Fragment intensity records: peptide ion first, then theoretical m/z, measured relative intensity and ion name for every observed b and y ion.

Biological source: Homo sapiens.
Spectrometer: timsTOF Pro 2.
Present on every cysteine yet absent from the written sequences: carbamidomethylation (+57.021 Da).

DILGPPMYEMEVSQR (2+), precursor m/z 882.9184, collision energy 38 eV
229.118  81.0 "b2"
342.202  47.0 "b3"
390.210  70.0 "y3"
399.224  100.0 "b4"
489.278  54.0 "y4"
496.277  48.0 "b5"
618.321  60.0 "y5"
724.370  24.0 "b7"
749.361  12.0 "y6"
878.404  54.0 "y7"
887.433  42.0 "b8"
1041.467  29.0 "y8"
1147.516  52.0 "b10"
1172.507  29.0 "y9"
1269.560  56.0 "y10"
1366.613  11.0 "y11"
1423.634  50.0 "y12"
1536.719  41.0 "y13"

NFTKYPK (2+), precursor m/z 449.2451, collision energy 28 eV
244.166  26.6 "y2"
363.166  11.7 "b3"
407.229  60.6 "y3"
491.261  18.1 "b4"
535.324  5.3 "y4"
636.372  100.0 "y5"
654.325  41.0 "b5"
751.377  14.4 "b6"
783.440  44.7 "y6"

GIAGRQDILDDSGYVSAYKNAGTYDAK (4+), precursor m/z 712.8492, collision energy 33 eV
333.177  7.8 "y3"
520.280  72.7 "b10 2+"
577.794  51.6 "b11 2+"
601.296  32.8 "y11 2+"
644.812  50.0 "y12 2+"
649.820  100.0 "b13 2+"
654.309  45.3 "y6"
694.346  45.3 "y13 2+"
698.358  61.7 "b7"
725.346  44.5 "y7"
775.878  35.9 "y14 2+"
804.389  35.9 "y15 2+"
811.442  89.8 "b8"
839.389  39.8 "y8"
847.905  47.7 "y16 2+"
905.418  52.3 "y17 2+"
924.526  31.2 "b9"
962.932  63.3 "y18 2+"
967.484  28.9 "y9"
1019.474  17.2 "y19 2+"
1039.553  18.0 "b10"
1133.529  31.2 "y21 2+"
1154.580  9.4 "b11"

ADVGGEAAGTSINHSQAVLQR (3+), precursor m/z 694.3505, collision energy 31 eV
286.140  15.9 "b3"
303.178  9.5 "y2"
343.161  12.7 "b4"
400.183  16.3 "b5"
416.262  17.6 "y3"
469.762  21.3 "y8 2+"
515.330  12.0 "y4"
526.783  29.0 "y9 2+"
529.225  29.7 "b6"
583.325  16.8 "y10 2+"
586.367  13.5 "y5"
600.262  24.1 "b7"
626.841  40.9 "y11 2+"
671.299  37.8 "b8"
677.365  11.6 "y12 2+"
684.313  10.5 "b15 2+"
705.876  57.0 "y13 2+"
714.426  20.9 "y6"
728.321  6.9 "b9"
741.395  60.4 "y14 2+"
748.342  9.9 "b16 2+"
776.913  74.6 "y15 2+"
783.861  11.6 "b17 2+"
801.458  2.8 "y7"
829.369  8.6 "b10"
841.434  35.7 "y16 2+"
869.945  23.2 "y17 2+"
889.937  13.3 "b19 2+"
898.456  100.0 "y18 2+"
916.401  10.1 "b11"
938.517  8.0 "y8"
947.990  18.3 "y19 2+"
1005.504  23.4 "y20 2+"
1052.560  12.0 "y9"
1143.528  5.2 "b13"
1165.644  13.3 "y10"
1252.676  8.0 "y11"
1410.745  6.2 "y13"

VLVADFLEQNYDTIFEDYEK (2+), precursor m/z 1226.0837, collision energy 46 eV
439.219  34.3 "y3"
498.292  58.9 "b5"
554.246  89.1 "y4"
645.361  35.6 "b6"
683.288  100.0 "y5"
758.445  67.1 "b7"
830.357  15.1 "y6"
887.487  93.2 "b8"
1015.546  39.7 "b9"
1044.488  31.5 "y8"
1159.515  68.5 "y9"
1436.622  54.8 "y11"
1564.680  27.4 "y12"
1621.811  43.8 "b14"

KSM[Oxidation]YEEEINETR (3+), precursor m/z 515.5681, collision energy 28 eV
276.167  17.8 "y2"
363.170  24.9 "b3"
405.209  20.8 "y3"
519.252  100.0 "y4"
526.233  23.0 "b4"
632.336  82.9 "y5"
655.276  23.0 "b5"
761.379  11.2 "y6"
784.318  52.1 "b6"
890.421  18.2 "y7"
913.361  58.7 "b7"
1026.445  18.6 "b8"
1140.488  19.3 "b9"

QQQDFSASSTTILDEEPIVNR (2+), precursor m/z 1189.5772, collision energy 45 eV
257.124  73.1 "b2"
289.162  63.4 "y2"
385.183  100.0 "b3"
500.210  23.7 "b4"
598.367  53.8 "y5"
647.278  10.8 "b5"
727.410  65.6 "y6"
734.310  67.7 "b6"
805.348  50.5 "b7"
856.452  30.1 "y7"
892.380  52.7 "b8"
971.479  11.8 "y8"
979.412  64.5 "b9"
1084.563  69.9 "y9"
1181.507  62.4 "b11"
1197.647  23.7 "y10"
1294.591  59.1 "b12"
1298.695  58.1 "y11"
1407.675  62.4 "b13"

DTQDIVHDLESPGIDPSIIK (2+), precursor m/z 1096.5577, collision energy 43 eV
460.167  67.9 "b4"
557.366  100.0 "y5"
573.251  41.7 "b5"
672.320  75.0 "b6"
672.393  54.8 "y6"
809.379  78.6 "b7"
924.406  51.2 "b8"
939.551  48.8 "y9"
1037.490  11.9 "b9"
1166.532  56.0 "b10"
1253.564  52.4 "b11"
1520.796  57.1 "y14"
1635.750  51.2 "b15"

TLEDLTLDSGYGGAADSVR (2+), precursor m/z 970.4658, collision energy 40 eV
344.182  33.9 "b3"
361.219  75.9 "y3"
459.209  42.8 "b4"
476.246  42.8 "y4"
547.283  61.6 "y5"
572.293  62.5 "b5"
618.321  50.9 "y6"
673.340  81.2 "b6"
675.342  84.8 "y7"
732.363  100.0 "y8"
786.424  42.8 "b7"
895.427  19.6 "y9"
901.451  78.6 "b8"
952.448  57.1 "y10"
988.483  41.1 "b9"
1039.480  90.2 "y11"
1045.505  58.1 "b10"
1154.507  20.5 "y12"
1208.568  41.1 "b11"
1267.591  62.5 "y13"
1322.611  8.9 "b13"
1368.639  27.7 "y14"
1393.648  20.5 "b14"
1464.685  20.5 "b15"
1481.723  8.9 "y15"
1579.712  23.2 "b16"

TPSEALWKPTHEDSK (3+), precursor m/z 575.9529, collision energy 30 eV
199.108  36.7 "b2"
234.145  32.8 "y2"
286.140  16.9 "b3"
349.172  31.6 "y3"
407.190  100.0 "y7 2+"
415.182  15.3 "b4"
471.238  50.8 "y8 2+"
478.214  34.5 "y4"
486.219  47.5 "b5"
564.278  61.6 "y9 2+"
599.304  6.2 "b6"
615.273  24.9 "y5"
620.820  56.5 "y10 2+"
624.822  45.2 "b11 2+"
656.338  83.6 "y11 2+"
716.321  23.2 "y6"
720.859  71.2 "y12 2+"
746.857  22.6 "b13 2+"
764.376  46.3 "y13 2+"
785.383  41.2 "b7"
790.373  37.3 "b14 2+"
812.902  40.7 "y14 2+"
813.374  74.6 "y7"
913.478  22.6 "b8"
941.469  50.3 "y8"
1127.548  16.4 "y9"